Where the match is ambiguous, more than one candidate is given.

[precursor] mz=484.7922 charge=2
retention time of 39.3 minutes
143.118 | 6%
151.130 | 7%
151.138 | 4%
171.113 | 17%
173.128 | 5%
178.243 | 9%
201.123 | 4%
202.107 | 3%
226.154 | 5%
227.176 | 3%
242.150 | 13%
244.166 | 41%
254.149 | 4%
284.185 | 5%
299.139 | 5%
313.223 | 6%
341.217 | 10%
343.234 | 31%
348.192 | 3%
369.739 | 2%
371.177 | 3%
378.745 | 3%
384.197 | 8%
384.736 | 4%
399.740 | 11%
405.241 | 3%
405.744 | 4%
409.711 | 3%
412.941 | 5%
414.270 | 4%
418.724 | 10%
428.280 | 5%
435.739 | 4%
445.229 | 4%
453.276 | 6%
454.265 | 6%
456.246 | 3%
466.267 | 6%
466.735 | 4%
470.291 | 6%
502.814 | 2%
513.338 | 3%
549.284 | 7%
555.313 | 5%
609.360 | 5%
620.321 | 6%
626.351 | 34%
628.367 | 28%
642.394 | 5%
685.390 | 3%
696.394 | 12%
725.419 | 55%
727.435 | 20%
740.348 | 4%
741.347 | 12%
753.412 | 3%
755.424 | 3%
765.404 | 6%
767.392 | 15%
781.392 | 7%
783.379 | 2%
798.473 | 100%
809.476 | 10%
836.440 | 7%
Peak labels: 244.166 -> y(2)+ +PK | 343.234 -> y(3)+ +V | 414.270 -> y(4)+ +A | 513.338 -> y(5)+ +V | 628.367 -> y(6)+ +D | 727.435 -> y(7)+ +V | 798.473 -> y(8)+ +A | 399.740 -> y(8)++ | 171.113 -> b(2)+ +AV | 242.150 -> b(3)+ +A | 341.217 -> b(4)+ +V | 456.246 -> b(5)+ +D | 555.313 -> b(6)+ +V | 626.351 -> b(7)+ +A | 725.419 -> b(8)+ +V | 226.154 -> y(2)-H2O+ | 143.118 -> a(2)+ | 313.223 -> a(4)+
Proposed sequence: AVAVDVAVPK
P(correct): 0.99
Formula: C44H77N11O13; Theoretical neutral mass: 967.5702 Da; Share of listed intensity explained: 61%; Bonds covered: 7 of 9; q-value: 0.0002; Protein match: Hydroxyacylglutathione hydrolase-like protein (HAGHL, Q6PII5); Position in protein: 25-34; Protein's organism: Homo sapiens; Residues whose order the peaks leave open: A1-V2, P9-K10

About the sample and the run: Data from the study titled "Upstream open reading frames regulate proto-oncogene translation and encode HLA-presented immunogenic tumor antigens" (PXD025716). Sample source (organism): Homo sapiens. These peptides were analyzed without prior protease digestion. The peptide ions were fragmented by CID.